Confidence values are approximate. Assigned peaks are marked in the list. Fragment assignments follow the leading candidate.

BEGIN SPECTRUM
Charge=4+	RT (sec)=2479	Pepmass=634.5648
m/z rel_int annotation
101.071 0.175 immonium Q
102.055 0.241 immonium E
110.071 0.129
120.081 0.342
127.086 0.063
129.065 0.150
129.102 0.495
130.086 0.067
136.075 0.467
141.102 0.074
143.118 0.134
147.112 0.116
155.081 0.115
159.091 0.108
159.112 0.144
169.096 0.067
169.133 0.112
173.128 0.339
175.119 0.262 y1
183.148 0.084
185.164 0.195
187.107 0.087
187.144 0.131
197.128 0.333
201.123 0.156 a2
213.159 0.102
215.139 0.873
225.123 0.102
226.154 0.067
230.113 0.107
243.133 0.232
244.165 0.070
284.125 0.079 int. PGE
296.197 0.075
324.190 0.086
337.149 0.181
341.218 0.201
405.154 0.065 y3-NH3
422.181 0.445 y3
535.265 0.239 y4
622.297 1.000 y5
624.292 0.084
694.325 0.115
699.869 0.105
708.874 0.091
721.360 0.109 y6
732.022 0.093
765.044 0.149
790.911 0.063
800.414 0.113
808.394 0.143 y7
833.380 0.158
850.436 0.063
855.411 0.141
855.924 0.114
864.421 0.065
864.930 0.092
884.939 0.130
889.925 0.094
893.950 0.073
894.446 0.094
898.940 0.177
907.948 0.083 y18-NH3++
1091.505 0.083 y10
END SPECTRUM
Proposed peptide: DIVM(+15.99)TQTAPSALVTPGESVSISC(+57.02)R
Conf.: 0.90
Formula: C105H179N29O39S2 | Precursor mass error: -2.2 ppm | Matched intensity: 28% | Residues the ladder does not order: D1-T14, P15-E17, S22-C23

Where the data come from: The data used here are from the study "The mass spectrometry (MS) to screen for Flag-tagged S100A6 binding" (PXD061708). The sample was sourced from Homo sapiens. The study looks for proteins that bind S100A6, to find regulatory factors linked to S100A6 in Hutchinson-Gilford progeria syndrome (HGPS) senescence. Flag-tagged S100A6 was expressed in HEK-293T cells and immunoprecipitated with anti-Flag. The pull-down was compared with a Flag-only control by LC-MS/MS. The proteins had been digested by trypsin. Spectra were acquired by HCD fragmentation; the instrument was Q Exactive.